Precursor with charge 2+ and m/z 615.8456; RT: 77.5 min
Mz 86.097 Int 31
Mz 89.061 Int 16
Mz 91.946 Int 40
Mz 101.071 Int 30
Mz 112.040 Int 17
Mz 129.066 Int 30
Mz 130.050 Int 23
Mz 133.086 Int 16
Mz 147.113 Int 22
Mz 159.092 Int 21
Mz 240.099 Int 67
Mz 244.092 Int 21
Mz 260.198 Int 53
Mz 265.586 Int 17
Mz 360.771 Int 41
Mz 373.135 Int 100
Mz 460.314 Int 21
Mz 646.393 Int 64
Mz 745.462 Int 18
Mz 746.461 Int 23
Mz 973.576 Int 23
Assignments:
86.097,L/I immonium
101.071,Q immonium
130.050,b1
147.113,y1
159.092,W immonium
240.099,b2-H2O
244.092,int(QD)
260.198,y2
373.135,b3
460.314,y4
646.393,y5
745.462,y6
973.576,y8
Rank 1: [Acetyl]-SQDLVWSIIK
Probability correct: 99%
Not ruled out: none
Modified residues: acetylation on the N-terminus; Chemical formula: C57H91N13O17; Monoisotopic mass: 1229.6656 Da; Error: +9.0 ppm; Bond coverage: 8 of 9; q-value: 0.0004; Source protein: Large ribosomal subunit protein eL28 (rpl28, Q9GS21); Residues the ladder does not order: S7-I8

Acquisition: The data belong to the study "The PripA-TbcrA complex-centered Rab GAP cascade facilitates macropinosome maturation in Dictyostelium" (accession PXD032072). Biological source: Dictyostelium discoideum. The peptides come from proteins digested with trypsin. The fragmentation method was HCD, and the measurements were made on Q Exactive.